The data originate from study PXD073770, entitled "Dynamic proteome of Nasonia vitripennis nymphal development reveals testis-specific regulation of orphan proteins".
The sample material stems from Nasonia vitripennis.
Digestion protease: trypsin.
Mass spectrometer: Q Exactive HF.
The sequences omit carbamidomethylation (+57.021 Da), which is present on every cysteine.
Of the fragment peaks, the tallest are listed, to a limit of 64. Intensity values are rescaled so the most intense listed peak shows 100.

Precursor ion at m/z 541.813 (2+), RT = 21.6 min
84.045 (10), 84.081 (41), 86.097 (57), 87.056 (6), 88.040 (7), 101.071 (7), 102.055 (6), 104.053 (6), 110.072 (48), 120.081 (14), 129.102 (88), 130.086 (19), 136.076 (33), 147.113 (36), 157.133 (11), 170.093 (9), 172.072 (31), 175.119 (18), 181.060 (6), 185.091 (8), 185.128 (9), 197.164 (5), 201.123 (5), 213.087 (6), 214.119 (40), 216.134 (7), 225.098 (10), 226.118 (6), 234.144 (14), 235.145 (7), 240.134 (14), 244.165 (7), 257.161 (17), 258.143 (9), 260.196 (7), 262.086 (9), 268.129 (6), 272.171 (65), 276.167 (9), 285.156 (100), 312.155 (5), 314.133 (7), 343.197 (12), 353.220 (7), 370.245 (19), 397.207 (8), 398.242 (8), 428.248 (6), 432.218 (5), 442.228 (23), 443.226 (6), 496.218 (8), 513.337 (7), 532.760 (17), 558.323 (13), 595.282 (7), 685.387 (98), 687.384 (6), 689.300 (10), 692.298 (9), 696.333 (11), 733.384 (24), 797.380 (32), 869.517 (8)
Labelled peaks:
y1: 147.113
y2: 244.165
y6: 685.387
y6++: 343.197
y8: 869.517
b3: 214.119
b4: 285.156
b5: 398.242
y1-H2O: 129.102
y1-NH3: 130.086
a2: 87.056
a4: 257.161
a5: 370.245
int. PSE: 314.133
int. PSEK: 442.228
immonium E-H2O: 84.045
immonium K-NH3: 84.081
immonium L/I: 86.097
immonium E: 102.055
Sequence: GGVAIPSEKPK
Probability: 0.99
Chemical formula: C48H83N13O15
Calculated mass: 1081.6132 Da
Backbone bonds with an ion: 5 of 10
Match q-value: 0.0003
Protein's organism: Nasonia vitripennis
Probable co-eluting peptide: NGITTVSM[Oxidation]SR [z=2] - b2 172.072, y1 175.119, y4 496.218, y5 595.282, y6 696.333, y7 797.380